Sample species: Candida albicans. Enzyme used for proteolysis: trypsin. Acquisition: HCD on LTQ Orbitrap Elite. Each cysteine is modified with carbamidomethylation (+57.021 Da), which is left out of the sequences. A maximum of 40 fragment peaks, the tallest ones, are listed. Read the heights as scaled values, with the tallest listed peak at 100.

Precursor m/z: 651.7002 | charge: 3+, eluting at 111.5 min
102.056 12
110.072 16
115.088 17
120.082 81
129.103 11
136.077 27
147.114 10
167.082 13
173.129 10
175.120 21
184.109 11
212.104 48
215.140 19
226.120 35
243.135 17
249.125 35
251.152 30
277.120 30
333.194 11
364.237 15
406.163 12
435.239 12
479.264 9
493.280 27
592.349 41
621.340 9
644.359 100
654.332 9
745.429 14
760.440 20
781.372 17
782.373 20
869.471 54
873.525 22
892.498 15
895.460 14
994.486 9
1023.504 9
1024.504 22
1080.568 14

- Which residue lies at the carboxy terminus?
  Arginine, written R.

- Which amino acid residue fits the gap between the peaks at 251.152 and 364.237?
  Difference 113.085, in line with leucine or isoleucine (L/I) (residue mass 113.084).

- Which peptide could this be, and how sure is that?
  {"LHLEVPALPNPQPVCIR": "99%"}

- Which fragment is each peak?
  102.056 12 E immonium
110.072 16 H immonium
115.088 17 n/a
120.082 81 n/a
129.103 11 n/a
136.077 27 n/a
147.114 10 n/a
167.082 13 n/a
173.129 10 n/a
175.120 21 y1
184.109 11 internal PN-CO
212.104 48 internal PN
215.140 19 internal LE-CO
226.120 35 internal PQ
243.135 17 internal LE
249.125 35 n/a
251.152 30 b2
277.120 30 n/a
333.194 11 n/a
364.237 15 b3
406.163 12 n/a
435.239 12 y7++
479.264 9 internal HLEV
493.280 27 b4
592.349 41 b5
621.340 9 n/a
644.359 100 y5
654.332 9 n/a
745.429 14 n/a
760.440 20 b7
781.372 17 n/a
782.373 20 n/a
869.471 54 y7
873.525 22 b8
892.498 15 n/a
895.460 14 n/a
994.486 9 n/a
1023.504 9 n/a
1024.504 22 n/a
1080.568 14 y9